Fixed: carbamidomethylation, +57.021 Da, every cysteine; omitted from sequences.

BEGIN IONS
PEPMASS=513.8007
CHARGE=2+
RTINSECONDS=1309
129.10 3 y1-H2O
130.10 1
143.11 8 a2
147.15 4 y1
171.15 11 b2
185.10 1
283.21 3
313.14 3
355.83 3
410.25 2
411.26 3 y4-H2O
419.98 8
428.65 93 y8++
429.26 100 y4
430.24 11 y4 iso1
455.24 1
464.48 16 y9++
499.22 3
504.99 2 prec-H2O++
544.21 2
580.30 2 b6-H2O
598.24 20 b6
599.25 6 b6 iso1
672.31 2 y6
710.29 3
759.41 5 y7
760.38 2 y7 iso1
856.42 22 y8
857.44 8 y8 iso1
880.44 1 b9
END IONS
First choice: VAPSKDPGKK
Confidence: confident, 99%
Close rivals: n/a
Theoretical neutral mass: 1025.5869 Da | Error: -0.1 ppm | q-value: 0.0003 | Order not shown by the fragments: K5-D6, P7-K9

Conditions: Protease for the digest: trypsin. The method of fragmentation was HCD. Fragment m/z values are accurate only to about 0.5.